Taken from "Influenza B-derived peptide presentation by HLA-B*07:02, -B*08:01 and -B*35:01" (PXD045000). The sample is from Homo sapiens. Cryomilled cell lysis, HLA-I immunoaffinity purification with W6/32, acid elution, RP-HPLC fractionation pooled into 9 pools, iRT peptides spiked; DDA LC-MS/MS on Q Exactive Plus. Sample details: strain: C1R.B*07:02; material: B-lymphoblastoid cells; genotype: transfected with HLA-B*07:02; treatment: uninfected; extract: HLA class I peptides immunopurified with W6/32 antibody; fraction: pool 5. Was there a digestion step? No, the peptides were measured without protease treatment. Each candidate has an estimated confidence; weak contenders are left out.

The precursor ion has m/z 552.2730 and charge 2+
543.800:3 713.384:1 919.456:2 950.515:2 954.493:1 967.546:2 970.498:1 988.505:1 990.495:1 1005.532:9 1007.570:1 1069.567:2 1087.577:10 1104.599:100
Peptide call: SPHRQYKGM
Conf.: 90%
PTMs: none; Chemical formula: C47H74N16O13S; Cleavages seen: 2 of 8; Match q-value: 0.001
Identified fragments:
  919.46 y7
  954.49 b8